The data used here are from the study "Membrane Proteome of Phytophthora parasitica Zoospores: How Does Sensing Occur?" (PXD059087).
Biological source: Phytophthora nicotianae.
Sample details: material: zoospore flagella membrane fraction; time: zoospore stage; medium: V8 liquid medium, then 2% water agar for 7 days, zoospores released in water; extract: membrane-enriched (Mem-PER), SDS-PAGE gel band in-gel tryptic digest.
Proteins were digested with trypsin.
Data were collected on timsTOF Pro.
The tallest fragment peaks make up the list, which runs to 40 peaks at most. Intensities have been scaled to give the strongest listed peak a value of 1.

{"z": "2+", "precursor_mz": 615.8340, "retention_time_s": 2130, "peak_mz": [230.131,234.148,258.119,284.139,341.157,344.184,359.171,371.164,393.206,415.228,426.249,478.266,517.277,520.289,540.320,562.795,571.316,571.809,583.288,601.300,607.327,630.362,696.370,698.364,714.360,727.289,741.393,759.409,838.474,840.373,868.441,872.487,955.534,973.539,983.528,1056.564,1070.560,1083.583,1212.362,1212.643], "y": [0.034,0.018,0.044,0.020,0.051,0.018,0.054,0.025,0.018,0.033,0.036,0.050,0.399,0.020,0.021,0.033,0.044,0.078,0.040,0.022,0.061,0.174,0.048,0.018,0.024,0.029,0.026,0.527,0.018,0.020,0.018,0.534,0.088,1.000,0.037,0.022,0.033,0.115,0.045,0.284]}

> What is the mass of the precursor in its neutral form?
Take the m/z, subtract 1.00728, multiply what remains by 2, and you get 1229.653 Da.

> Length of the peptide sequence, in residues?
10 amino acid residues.

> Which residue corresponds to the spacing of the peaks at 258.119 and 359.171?
A residue mass of 101.048, that of threonine (T), matches the observed gap of 101.052.

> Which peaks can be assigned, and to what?
y2 +SK at 234.148, y4 +PW at 517.277, y5 +L at 630.362, y6 +E at 759.409, y7 +L at 872.487, y8 +T at 973.539, b2 +AW at 258.119, b3 +T at 359.171, b5 +LE at 601.300, y6-H2O at 741.393, y8-H2O at 955.534, y8-H2O^2+ at 478.266, y9-H2O^2+ at 571.316, b3-H2O at 341.157, b5-H2O at 583.288, b6-H2O at 696.370, a2 at 230.131, prec-NH3^2+ at 607.327, int(PW) at 284.139, int(TLE) at 344.184

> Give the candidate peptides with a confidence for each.
AWTLELPWSK, probability 0.99